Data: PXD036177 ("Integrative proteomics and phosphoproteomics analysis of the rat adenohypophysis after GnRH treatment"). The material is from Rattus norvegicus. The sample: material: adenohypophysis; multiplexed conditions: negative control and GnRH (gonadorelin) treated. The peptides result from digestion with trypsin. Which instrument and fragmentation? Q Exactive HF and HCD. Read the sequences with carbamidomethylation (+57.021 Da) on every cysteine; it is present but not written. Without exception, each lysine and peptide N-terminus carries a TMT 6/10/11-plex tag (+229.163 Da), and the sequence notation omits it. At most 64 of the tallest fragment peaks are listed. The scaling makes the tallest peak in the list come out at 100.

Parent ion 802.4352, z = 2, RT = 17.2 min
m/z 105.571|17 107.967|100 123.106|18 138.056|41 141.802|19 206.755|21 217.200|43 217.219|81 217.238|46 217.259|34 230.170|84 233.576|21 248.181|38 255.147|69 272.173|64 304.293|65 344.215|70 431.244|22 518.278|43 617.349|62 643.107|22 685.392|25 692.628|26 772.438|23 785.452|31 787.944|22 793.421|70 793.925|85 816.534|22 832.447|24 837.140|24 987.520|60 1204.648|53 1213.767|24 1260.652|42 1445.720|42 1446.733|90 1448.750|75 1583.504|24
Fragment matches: 272.17 is y2; 685.39 is y6; 772.44 is y7; 987.52 is y9; 1260.65 is y12; 344.22 is b1; 431.24 is b2; 518.28 is b3; 617.35 is b4; 832.45 is b6; 1204.65 is b10; 255.15 is y2-NH3; 793.42 is precursor-H2O²⁺; 793.93 is precursor-NH3²⁺; 230.17 is tag ion
Match: NSSVSQSSVVQPR, probability 0.99
PTMs: only the fixed ones; Calculated monoisotopic mass: 1602.8528 Da; Share of listed intensity explained: 46%; Bonds covered: 8 of 12; Order taken from the database: S5-Q6, S8-V10, P12-R13